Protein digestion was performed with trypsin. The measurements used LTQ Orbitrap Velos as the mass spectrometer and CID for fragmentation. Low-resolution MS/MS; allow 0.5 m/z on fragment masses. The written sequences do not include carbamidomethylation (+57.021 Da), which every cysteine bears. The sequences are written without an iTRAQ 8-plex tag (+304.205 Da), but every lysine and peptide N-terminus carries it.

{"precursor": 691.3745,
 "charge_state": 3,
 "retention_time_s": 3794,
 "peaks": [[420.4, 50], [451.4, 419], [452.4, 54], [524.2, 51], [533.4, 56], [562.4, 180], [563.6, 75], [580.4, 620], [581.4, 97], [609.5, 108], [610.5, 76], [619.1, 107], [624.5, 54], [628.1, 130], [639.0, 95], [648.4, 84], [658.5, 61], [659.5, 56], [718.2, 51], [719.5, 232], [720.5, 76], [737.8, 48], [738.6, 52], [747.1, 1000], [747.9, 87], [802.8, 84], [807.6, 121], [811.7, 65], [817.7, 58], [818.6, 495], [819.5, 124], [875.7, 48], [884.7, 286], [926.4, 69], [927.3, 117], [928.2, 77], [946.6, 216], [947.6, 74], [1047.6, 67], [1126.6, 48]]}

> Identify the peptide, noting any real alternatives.
DIDAVQTW(+31.99)NLEK
Reliability: 0.90

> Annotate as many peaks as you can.
747.1	b10^2
580.4	y2
818.6	b5
451.4	y1
719.5	b4
946.6	b6
562.4	y2-H2O
628.1	y7^2
819.5	b5 iso1
807.6	y4
619.1	y7-H2O^2
581.4	y2 iso1
648.4	b3
720.5	b4 iso1
947.6	b6 iso1
1047.6	b7
811.7	b11^2
533.4	b2
452.4	y1 iso1
624.5	b8-H2O^2
420.4	b1
1126.6	y6

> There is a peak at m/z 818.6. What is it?
The peak at m/z 818.6 is assigned to b5, which represents the first 5 residues (DIDAV), charge 1+.

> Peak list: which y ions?
y1, y2, y4, y6 and y7.